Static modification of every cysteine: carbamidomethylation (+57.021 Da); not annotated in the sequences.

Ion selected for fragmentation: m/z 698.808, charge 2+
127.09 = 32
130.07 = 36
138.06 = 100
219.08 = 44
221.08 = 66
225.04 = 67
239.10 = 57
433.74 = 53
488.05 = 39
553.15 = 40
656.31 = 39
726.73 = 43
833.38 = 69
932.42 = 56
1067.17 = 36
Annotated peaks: 219.08 b2, 833.38 y7, 932.42 y8
Rank 1: AM(ox)VM(ox)VNNEEEAK
ID confidence: fairly confident, 90%
Not ruled out: none in contention
Modifications: oxidation on M2 and oxidation on M4 | Chemical formula: C55H93N15O23S2 | Theoretical neutral mass: 1395.6010 Da | Explained intensity: 22% | Bond coverage: 3 of 11 | Order not fixed by the main ion series: A1-M2, V3-M4, N6-K12

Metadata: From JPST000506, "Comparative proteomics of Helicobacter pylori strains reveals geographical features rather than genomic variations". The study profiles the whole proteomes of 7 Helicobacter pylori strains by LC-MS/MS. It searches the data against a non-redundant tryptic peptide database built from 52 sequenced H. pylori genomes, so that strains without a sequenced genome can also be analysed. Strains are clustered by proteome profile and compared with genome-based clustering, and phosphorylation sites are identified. Conditions of this sample: organism: Helicobacter pylori. The enzyme used for digestion was trypsin.